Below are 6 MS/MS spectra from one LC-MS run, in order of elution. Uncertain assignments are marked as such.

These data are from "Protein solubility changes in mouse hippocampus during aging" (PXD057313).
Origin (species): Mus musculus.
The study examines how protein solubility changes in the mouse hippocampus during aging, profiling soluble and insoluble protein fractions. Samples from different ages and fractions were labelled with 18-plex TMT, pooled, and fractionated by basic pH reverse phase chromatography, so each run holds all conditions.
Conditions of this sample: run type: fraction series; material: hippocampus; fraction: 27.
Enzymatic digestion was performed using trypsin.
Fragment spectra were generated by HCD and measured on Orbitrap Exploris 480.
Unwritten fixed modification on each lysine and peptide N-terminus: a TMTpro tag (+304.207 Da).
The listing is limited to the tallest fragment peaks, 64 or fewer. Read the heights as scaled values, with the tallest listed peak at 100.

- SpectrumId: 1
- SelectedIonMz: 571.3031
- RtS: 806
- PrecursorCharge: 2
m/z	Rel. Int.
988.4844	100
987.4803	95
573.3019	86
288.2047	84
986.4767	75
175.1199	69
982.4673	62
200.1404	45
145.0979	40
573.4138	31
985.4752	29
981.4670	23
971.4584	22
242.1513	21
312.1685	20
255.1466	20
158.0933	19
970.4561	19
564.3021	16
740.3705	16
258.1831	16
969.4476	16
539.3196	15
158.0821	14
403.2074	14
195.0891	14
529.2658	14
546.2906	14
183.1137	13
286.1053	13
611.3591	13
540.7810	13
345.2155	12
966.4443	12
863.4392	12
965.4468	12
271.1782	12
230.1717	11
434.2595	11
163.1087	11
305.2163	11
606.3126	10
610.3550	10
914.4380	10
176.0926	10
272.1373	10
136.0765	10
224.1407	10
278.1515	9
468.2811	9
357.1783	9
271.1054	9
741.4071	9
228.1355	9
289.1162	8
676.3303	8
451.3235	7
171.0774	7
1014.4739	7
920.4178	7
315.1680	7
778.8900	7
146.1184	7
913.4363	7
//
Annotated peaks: 175.1199 y1 | 403.2074 y3 | 468.2811 b1 | 539.3196 b2 | 610.3550 b3 | 158.0933 y1-17 | 272.1373 y2-17 | 136.0765 immonium Y | 305.2163 whole tag
Best candidate: YAAENNR (highly likely)
Mods: only the fixed ones | Chemical formula: C42[13C]7H77N13[15N]2O16 | Calculated mass: 1140.5848 Da | Neutral mass: 1140.592 Da

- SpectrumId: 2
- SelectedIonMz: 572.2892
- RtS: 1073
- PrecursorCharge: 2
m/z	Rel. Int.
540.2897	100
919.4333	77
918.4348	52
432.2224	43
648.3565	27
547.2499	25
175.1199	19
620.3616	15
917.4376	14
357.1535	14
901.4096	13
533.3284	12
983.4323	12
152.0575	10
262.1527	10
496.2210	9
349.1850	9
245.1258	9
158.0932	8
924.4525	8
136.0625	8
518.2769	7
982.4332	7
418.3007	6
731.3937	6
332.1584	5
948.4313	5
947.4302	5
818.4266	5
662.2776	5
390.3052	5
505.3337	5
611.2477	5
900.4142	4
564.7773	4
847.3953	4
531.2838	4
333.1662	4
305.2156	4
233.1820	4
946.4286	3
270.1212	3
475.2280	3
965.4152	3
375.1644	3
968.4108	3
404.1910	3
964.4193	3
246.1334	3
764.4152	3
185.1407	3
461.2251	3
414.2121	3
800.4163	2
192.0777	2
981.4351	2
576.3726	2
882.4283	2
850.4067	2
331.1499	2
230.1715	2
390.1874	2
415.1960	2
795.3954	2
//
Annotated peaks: 175.1199 y1 | 262.1527 y2 | 349.1850 y3 | 496.2210 y4 | 611.2477 y5 | 418.3007 b1 | 533.3284 b2 | 648.3565 b3 | 795.3954 b4 | 882.4283 b5 | 158.0932 y1-17 | 245.1258 y2-17 | 332.1584 y3-17 | 432.2224 y4-64 | 547.2499 y5-64 | 662.2776 y6-64 | 731.3937 b4-64 | 818.4266 b5-64 | 390.3052 a1 | 505.3337 a2 | 620.3616 a3 | 540.2897 prec-64^2+ | 305.2156 whole tag
Best candidate: IDDM[Oxidation]SSR (almost certain)
Mods: oxidation on M4 | Chemical formula: C39[13C]7H79N11[15N]2O18S | Calculated mass: 1142.5562 Da | Neutral mass: 1142.564 Da

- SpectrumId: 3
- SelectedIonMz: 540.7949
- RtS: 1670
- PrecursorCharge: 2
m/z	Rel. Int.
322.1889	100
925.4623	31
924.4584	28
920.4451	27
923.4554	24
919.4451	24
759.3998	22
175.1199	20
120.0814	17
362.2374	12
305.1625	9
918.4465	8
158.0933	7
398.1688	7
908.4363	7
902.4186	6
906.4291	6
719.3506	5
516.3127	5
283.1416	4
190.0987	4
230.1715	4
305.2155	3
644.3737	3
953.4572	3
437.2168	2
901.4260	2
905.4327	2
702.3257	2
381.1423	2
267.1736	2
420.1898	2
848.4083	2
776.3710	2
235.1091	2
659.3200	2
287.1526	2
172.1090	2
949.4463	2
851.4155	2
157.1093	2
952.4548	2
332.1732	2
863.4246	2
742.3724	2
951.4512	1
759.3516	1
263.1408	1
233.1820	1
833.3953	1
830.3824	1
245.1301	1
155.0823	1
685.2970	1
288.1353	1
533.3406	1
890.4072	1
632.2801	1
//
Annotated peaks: 175.1199 y1 | 322.1889 y2 | 437.2168 y3 | 283.1416 y4^2+ | 719.3506 y6 | 362.2374 b1 | 516.3127 b3 | 644.3737 b4 | 759.3998 b5 | 157.1093 y1-18 | 158.0933 y1-17 | 305.1625 y2-17 | 420.1898 y3-17 | 702.3257 y6-17 | 742.3724 b5-17 | 155.0823 int. PG | 398.1688 int. PGQD | 120.0814 immonium F | 305.2155 whole tag
Best candidate: GPGQDFR (almost certain)
Mods: only the fixed ones | Chemical formula: C41[13C]7H74N12[15N]2O14 | Calculated mass: 1079.5684 Da | Neutral mass: 1079.575 Da

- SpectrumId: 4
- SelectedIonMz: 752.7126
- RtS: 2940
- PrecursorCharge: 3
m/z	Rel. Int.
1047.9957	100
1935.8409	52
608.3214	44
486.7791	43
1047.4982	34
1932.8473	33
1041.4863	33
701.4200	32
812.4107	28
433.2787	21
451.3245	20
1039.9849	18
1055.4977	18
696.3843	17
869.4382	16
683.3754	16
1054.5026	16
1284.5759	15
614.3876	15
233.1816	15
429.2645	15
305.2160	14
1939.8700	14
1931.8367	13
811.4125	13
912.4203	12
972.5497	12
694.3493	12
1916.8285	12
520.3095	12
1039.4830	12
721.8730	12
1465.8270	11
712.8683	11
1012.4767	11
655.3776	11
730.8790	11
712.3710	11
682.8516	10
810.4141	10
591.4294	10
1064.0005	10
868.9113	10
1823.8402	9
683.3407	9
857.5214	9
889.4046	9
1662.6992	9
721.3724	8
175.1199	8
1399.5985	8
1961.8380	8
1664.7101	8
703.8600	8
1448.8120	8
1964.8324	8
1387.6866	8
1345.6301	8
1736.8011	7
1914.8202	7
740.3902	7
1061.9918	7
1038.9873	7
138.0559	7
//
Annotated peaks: 451.3245 y1 | 614.3876 y2 | 701.4200 y3 | 857.5214 y4 | 429.2645 y4^2+ | 972.5497 y5 | 486.7791 y5^2+ | 608.3214 y7^2+ | 1387.6866 y9 | 694.3493 y9^2+ | 1736.8011 y12 | 868.9113 y12^2+ | 1823.8402 y13 | 912.4203 y13^2+ | 433.2787 b1 | 520.3095 b2 | 683.3754 b3 | 740.3902 b4 | 869.4382 b5 | 1041.4863 b7 | 1284.5759 b9 | 1399.5985 b10 | 655.3776 a3 | 305.2160 whole tag
Best candidate: QSYGEGDQDDRSYK (almost certain)
Mods: only the fixed ones | Chemical formula: C83[13C]14H148N22[15N]4O35 | Calculated mass: 2255.0951 Da | Neutral mass: 2255.116 Da

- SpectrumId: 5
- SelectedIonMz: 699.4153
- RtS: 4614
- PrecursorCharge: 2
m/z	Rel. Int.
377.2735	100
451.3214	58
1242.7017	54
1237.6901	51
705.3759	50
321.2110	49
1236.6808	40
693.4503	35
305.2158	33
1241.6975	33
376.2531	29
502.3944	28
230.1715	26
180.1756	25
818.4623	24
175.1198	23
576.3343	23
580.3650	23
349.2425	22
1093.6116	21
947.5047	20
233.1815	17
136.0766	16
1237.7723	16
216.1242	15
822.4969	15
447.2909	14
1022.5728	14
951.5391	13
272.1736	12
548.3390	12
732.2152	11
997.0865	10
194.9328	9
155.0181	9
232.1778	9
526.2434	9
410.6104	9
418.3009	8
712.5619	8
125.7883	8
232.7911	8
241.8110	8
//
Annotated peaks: 451.3214 y1 | 580.3650 y2 | 693.4503 y3 | 822.4969 y4 | 951.5391 y5 | 1022.5728 y6 | 376.2531 b1 | 447.2909 b2 | 576.3343 b3 | 705.3759 b4 | 818.4623 b5 | 947.5047 b6 | 548.3390 a3 | 305.2158 whole tag
Best candidate: AAEELEK (about even); else AAELEEK (less likely)
The order of two neighbouring residues is in doubt.
Neutral mass: 1396.816 Da

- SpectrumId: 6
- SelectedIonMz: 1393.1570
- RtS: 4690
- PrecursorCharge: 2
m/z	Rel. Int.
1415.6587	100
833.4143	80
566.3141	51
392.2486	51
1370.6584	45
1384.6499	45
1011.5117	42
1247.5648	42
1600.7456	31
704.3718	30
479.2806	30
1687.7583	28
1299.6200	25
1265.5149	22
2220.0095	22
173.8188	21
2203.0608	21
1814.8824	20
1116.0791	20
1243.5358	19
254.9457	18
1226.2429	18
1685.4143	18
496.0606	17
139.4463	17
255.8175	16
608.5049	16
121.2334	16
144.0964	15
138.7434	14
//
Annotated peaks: 704.3718 y8 | 833.4143 y9 | 1247.5648 y14 | 1415.6587 y16 | 1600.7456 y19 | 1687.7583 y20 | 2220.0095 y25 | 392.2486 b1 | 479.2806 b2 | 566.3141 b3 | 1011.5117 b7 | 1299.6200 b11 | 1370.6584 b12 | 1384.6499 prec-17^2+
Best candidate: SSSPSFNSSGGAPAGGGQDEGGSASLGR (highly likely)
Mods: only the fixed ones | Chemical formula: C106[13C]7H178N34[15N]2O46 | Calculated mass: 2784.2871 Da | Neutral mass: 2784.299 Da